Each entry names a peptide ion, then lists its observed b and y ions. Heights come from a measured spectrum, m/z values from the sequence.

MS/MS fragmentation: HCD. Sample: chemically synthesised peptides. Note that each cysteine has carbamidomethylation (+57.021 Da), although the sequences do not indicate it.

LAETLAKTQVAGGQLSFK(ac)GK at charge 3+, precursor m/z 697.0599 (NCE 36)
[
147.11 (20) <y1>
185.13 (82) <b2>
204.13 (38) <y2>
314.17 (14) <b3>
374.24 (68) <y3>
415.22 (40) <b4>
521.31 (53) <y4>
528.30 (26) <b5>
599.34 (14) <b6>
608.34 (100) <y5>
721.42 (58) <y6>
745.92 (7) <y14++>
781.44 (5) <y15++>
828.48 (6) <b8>
849.48 (5) <y7>
906.50 (24) <y8>
956.54 (18) <b9>
963.53 (80) <y9>
1034.56 (51) <y10>
1055.61 (6) <b10>
1133.63 (26) <y11>
1362.74 (19) <y13>
]

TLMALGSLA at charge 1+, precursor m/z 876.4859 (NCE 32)
[
215.14 (64) <b2>
346.18 (79) <b3>
417.22 (100) <b4>
460.28 (12) <y5>
530.30 (19) <b5>
587.32 (7) <b6>
674.35 (10) <b7>
]

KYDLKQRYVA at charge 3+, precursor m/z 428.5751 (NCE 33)
[
189.12 (6) <y2>
292.17 (5) <b2>
382.72 (29) <y6++>
388.72 (5) <b6++>
407.19 (32) <b3>
439.27 (33) <y7++>
466.77 (6) <b7++>
496.78 (14) <y8++>
508.29 (27) <y4>
548.30 (6) <b8++>
578.31 (29) <y9++>
597.84 (2) <b9++>
636.35 (100) <y5>
764.44 (30) <y6>
776.43 (3) <b6>
877.53 (10) <y7>
992.55 (5) <y8>
]

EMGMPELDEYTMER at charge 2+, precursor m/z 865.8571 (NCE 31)
[
175.12 (7) <y1>
261.09 (4) <b2>
304.16 (2) <y2>
318.11 (28) <b3>
435.20 (2) <y3>
536.25 (4) <y4>
641.78 (17) <y10++>
699.31 (8) <y5>
828.36 (16) <y6>
943.38 (18) <y7>
1056.47 (24) <y8>
1185.51 (12) <y9>
1282.56 (100) <y10>
1413.60 (2) <y11>
1470.62 (8) <y12>
]

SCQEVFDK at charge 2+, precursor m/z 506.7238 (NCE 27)
[
147.11 (13) <y1>
248.07 (63) <b2>
262.14 (21) <y2>
376.13 (7) <b3>
383.19 (2) <y6++>
409.21 (33) <y3>
463.21 (38) <y7++>
505.17 (14) <b4>
508.28 (22) <y4>
604.24 (5) <b5>
637.32 (37) <y5>
751.31 (2) <b6>
765.38 (100) <y6>
866.33 (1) <b7>
925.41 (5) <y7>
]